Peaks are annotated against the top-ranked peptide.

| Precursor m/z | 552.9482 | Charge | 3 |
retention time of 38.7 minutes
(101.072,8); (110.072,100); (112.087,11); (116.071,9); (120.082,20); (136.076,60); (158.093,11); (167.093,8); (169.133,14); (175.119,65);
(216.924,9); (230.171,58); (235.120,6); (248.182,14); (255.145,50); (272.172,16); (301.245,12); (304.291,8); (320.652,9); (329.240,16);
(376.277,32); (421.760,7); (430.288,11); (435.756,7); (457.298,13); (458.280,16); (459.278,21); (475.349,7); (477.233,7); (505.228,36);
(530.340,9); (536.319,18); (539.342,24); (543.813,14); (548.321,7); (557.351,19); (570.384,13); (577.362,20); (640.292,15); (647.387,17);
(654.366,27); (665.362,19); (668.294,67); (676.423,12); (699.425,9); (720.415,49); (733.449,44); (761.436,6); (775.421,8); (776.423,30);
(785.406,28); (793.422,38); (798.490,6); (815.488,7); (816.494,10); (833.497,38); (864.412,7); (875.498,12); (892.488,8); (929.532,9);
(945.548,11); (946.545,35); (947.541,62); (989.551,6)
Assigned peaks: 101.072 (Imm-Q) | 112.087 (Imm-R-NH3) | 120.082 (Imm-F) | 136.076 (Imm-Y) | 158.093 (y(1)-NH3) | 175.119 (y(1)) | 230.171 (intact tag) | 477.233 (a(2)) | 505.228 (b(2)) | 536.319 (y(4)) | 640.292 (a(3)) | 665.362 (y(5)) | 668.294 (b(3)) | 793.422 (y(6)) | 864.412 (b(5)) | 892.488 (y(7)) | 989.551 (y(8))
Sequence: [TMT6plex]-DC[Carbamidomethyl]YPVQETFIR
Probability: 0.99
Mods: a TMT 6/10/11-plex tag on the N-terminus and carbamidomethylation on C2 | Elemental formula: C71[13C]4H114N17[15N]O22S | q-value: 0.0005 | Species: Rattus norvegicus | Neutral mass: 1655.823 Da | Residues whose order the peaks leave open: D1-C2, T8-I10
Looks chimeric with: [TMT6plex]-SLFVGHMDYK[TMT6plex] (3+, m/z 552.31): 376.277 (y(1)) | 430.288 (b(2)) | 539.342 (y(2)) | 654.366 (y(3)) | 676.423 (b(4)) | 733.449 (b(5)) | 785.406 (y(4))

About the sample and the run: This one is from Rattus norvegicus. Experimental condition: material: adenohypophysis; multiplexed conditions: negative control and GnRH (gonadorelin) treated. The proteins underwent trypsin digestion. Tandem mass spectra were obtained on Q Exactive HF by means of HCD fragmentation.